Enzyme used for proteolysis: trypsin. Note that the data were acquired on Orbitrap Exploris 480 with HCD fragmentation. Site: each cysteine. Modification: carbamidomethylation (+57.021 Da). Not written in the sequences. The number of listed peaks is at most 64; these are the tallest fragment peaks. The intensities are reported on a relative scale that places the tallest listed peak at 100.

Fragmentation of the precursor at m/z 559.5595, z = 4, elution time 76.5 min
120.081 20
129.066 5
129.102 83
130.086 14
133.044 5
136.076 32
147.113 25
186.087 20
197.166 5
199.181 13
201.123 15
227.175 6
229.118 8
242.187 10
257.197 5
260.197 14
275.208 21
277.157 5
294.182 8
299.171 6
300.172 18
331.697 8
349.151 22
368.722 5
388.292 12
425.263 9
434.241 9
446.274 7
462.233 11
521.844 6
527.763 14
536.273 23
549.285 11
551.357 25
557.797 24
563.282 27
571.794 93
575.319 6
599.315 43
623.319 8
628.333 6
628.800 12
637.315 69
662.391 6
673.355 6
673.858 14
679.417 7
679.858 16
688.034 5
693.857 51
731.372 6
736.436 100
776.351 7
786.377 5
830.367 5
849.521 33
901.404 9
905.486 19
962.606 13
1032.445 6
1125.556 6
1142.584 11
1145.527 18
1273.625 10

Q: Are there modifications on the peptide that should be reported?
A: No modifications to list.

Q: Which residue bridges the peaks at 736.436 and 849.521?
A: The two peaks differ by 113.085; this matches leucine or isoleucine (L/I), residue mass 113.084.

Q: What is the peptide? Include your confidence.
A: KLDSLERDNAMLIGQYIKK (99%)

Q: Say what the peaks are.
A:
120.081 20 n/a
129.066 5 n/a
129.102 83 y1-18
130.086 14 y1-17
133.044 5 n/a
136.076 32 immonium Y
147.113 25 y1
186.087 20 internal NA
197.166 5 n/a
199.181 13 internal LI-28
201.123 15 internal SL
227.175 6 internal LI
229.118 8 internal LD
242.187 10 b2
257.197 5 y2-18
260.197 14 n/a
275.208 21 y2
277.157 5 internal YI
294.182 8 n/a
299.171 6 internal IGQ
300.172 18 n/a
331.697 8 y5-17^2
349.151 22 internal GQY
368.722 5 y6^2
388.292 12 y3
425.263 9 y7^2
434.241 9 n/a
446.274 7 n/a
462.233 11 internal IGQY
521.844 6 n/a
527.763 14 b9-17^2
536.273 23 b9^2
549.285 11 n/a
551.357 25 y4
557.797 24 n/a
563.282 27 b10-17^2
571.794 93 b10^2
575.319 6 n/a
599.315 43 n/a
623.319 8 n/a
628.333 6 n/a
628.800 12 b11-17^2
637.315 69 b11^2
662.391 6 y5-17
673.355 6 n/a
673.858 14 n/a
679.417 7 y5
679.858 16 n/a
688.034 5 n/a
693.857 51 b12^2
731.372 6 n/a
736.436 100 y6
776.351 7 n/a
786.377 5 n/a
830.367 5 n/a
849.521 33 y7
901.404 9 n/a
905.486 19 n/a
962.606 13 y8
1032.445 6 n/a
1125.556 6 b10-17
1142.584 11 b10
1145.527 18 n/a
1273.625 10 b11

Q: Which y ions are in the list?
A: y1, y2, y3, y4, y5, y6, y7 and y8.